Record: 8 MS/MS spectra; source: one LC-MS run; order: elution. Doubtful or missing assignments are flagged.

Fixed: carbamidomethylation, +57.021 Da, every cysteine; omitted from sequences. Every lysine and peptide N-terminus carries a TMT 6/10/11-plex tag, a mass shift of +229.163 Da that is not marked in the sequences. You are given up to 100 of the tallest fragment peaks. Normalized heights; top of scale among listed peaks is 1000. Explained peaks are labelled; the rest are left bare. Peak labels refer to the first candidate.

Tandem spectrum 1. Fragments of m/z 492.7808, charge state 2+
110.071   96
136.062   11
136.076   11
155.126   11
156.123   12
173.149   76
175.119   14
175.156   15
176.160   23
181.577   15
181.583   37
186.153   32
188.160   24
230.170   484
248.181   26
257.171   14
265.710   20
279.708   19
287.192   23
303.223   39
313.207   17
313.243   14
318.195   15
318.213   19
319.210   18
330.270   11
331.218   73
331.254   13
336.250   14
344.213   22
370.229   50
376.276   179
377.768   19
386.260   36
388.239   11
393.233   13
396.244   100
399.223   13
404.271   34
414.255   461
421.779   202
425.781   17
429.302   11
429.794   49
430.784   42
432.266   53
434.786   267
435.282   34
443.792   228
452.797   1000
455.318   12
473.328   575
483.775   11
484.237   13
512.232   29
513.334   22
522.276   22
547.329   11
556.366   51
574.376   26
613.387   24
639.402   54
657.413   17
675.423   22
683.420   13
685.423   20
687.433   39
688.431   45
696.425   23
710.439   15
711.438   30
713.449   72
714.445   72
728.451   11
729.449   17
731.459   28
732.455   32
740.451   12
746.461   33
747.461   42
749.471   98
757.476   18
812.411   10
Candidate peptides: none found

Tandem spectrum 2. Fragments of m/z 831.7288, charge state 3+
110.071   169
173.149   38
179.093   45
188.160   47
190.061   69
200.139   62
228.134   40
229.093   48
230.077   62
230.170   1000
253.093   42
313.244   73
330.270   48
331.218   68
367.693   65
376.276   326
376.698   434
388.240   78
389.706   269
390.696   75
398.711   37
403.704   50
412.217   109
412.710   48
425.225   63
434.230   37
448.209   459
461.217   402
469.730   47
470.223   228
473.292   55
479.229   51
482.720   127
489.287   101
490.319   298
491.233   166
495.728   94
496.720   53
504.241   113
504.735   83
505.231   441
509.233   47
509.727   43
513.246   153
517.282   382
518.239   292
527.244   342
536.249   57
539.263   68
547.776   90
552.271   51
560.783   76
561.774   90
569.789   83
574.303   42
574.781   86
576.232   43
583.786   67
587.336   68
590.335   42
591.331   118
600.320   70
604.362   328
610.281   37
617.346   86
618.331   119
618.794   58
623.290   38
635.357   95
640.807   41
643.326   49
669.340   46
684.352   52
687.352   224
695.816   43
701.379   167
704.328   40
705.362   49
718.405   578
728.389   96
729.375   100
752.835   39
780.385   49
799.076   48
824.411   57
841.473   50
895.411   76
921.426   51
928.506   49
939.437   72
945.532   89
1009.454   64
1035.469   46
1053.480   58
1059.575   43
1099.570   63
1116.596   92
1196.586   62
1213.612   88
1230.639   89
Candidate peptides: unidentified

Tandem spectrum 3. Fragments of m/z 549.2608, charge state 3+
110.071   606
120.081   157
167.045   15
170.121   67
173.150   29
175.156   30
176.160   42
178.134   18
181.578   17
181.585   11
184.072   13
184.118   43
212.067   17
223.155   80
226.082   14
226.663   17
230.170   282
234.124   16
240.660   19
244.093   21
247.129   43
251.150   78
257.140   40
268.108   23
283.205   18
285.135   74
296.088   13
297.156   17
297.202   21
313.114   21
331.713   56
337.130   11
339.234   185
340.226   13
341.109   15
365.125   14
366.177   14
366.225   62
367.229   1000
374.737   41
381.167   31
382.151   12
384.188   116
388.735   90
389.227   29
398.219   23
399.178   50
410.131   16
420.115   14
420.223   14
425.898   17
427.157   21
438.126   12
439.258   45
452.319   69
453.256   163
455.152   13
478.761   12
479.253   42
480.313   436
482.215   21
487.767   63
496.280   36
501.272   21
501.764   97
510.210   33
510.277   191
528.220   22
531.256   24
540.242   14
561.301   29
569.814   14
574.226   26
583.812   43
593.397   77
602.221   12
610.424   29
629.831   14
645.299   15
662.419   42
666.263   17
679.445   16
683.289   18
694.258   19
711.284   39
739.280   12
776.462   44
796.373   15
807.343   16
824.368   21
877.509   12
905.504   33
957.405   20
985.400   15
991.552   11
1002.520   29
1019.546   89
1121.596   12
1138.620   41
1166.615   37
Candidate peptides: unassigned

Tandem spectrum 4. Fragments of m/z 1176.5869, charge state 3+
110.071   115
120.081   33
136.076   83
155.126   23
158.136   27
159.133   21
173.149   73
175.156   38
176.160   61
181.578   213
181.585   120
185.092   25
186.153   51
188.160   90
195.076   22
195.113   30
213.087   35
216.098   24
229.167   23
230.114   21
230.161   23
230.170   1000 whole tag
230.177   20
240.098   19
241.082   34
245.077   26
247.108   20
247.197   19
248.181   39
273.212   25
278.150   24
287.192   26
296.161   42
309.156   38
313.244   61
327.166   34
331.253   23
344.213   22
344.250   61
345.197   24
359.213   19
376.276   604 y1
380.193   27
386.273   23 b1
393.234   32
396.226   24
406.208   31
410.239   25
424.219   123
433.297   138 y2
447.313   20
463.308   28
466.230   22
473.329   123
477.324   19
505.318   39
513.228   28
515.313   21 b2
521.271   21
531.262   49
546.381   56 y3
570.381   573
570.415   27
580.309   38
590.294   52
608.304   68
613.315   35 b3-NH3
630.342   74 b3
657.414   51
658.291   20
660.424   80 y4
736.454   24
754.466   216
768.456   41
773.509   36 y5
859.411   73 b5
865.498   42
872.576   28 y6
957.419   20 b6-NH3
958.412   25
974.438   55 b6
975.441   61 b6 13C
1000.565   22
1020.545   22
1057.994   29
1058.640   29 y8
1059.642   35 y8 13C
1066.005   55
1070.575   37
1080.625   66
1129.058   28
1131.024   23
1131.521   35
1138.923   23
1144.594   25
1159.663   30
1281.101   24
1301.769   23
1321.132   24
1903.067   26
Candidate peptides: {"REDNDDS(+79.97)ENEKEIDEIGEVINIGK": "99%"}
Modified residues: phosphorylation on S7 | Monoisotopic mass: 3526.7285 Da | Precursor error: +2.9 ppm | Share of listed intensity explained: 37% | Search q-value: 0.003

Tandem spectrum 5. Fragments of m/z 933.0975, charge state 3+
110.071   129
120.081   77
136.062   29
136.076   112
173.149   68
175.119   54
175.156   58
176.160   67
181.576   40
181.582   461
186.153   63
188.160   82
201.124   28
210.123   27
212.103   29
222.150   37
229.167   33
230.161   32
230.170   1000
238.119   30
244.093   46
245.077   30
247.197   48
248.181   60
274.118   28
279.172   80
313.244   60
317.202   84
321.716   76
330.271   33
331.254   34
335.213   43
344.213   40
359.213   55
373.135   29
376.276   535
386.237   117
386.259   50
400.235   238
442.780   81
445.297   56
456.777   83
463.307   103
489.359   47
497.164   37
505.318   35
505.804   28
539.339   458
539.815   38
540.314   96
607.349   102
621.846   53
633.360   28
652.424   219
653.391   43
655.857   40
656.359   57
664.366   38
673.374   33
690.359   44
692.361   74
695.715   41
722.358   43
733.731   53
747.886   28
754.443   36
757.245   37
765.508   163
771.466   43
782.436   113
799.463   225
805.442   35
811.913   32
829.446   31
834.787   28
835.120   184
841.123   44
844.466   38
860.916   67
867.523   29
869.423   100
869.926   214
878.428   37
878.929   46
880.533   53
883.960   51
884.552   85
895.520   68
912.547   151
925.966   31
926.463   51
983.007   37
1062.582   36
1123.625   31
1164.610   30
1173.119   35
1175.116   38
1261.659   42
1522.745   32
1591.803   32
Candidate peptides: unassigned

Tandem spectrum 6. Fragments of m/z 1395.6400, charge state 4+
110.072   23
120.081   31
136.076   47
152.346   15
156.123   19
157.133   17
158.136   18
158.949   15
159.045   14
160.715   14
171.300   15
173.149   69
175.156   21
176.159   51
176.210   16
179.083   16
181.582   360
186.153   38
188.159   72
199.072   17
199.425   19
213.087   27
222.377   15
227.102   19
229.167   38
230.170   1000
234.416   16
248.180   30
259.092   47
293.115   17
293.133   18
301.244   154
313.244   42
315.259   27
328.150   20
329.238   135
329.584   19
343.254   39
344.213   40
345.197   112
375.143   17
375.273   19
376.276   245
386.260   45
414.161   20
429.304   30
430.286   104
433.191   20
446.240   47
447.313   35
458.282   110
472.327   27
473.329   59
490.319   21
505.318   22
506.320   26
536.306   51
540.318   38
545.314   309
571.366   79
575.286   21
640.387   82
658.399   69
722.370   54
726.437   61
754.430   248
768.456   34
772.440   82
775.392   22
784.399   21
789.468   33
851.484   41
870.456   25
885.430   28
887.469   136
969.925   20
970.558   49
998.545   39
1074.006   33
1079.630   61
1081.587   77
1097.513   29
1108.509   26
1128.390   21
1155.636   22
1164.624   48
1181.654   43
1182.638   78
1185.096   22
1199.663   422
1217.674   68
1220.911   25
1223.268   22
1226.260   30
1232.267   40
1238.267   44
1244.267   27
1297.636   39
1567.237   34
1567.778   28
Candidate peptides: no peptide assigned

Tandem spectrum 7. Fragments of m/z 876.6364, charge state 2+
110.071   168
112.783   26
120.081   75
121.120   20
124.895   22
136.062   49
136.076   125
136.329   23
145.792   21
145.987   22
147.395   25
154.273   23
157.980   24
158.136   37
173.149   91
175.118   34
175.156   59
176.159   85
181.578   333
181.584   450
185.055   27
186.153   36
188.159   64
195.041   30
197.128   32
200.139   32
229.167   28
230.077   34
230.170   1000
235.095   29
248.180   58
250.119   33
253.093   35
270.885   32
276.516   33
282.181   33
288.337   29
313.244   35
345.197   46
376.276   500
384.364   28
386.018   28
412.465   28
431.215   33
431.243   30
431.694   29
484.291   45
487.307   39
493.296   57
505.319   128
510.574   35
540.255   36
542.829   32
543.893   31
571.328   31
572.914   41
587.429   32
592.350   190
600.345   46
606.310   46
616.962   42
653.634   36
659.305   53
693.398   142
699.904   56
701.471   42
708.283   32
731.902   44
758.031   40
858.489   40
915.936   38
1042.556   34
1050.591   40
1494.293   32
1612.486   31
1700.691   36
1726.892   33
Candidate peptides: no peptide assigned

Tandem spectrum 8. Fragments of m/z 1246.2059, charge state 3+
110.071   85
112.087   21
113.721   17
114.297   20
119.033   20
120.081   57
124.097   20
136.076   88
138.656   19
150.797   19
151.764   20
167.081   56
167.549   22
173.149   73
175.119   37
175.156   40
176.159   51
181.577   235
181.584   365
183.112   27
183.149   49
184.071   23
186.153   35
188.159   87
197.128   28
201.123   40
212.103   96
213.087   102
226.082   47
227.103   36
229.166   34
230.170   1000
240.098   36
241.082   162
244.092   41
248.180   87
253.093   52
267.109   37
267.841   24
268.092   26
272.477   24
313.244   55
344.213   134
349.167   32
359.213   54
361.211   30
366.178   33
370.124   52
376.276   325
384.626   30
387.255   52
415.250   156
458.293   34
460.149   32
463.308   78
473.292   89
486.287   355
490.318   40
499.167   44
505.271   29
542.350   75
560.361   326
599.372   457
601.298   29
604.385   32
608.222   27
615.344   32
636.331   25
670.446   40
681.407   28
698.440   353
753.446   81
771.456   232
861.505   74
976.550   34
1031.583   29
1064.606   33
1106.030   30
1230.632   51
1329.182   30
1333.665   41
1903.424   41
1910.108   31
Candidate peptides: no peptide assigned

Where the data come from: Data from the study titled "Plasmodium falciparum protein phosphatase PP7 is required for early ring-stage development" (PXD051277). The specimen is from Plasmodium falciparum 3D7. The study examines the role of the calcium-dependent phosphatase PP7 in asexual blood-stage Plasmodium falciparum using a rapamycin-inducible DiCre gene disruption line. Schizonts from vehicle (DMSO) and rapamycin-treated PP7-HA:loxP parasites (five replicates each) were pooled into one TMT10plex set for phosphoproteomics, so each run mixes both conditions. Recorded for this sample: strain: 3D7 DiCre PP7-HA:loxP; material: schizonts (saponin-lysed parasite pellet); medium: RPMI 1640 with Albumax II in human erythrocytes; extract: SMOAC phosphopeptide enrichment, basic reversed-phase fractionation; tmt channels: vehicle (DMSO) vs rapamycin-induced PP7 disruption, 5 each; fraction: fraction 4. Proteins were digested with trypsin. MS2 spectra: HCD, acquired on Orbitrap Eclipse.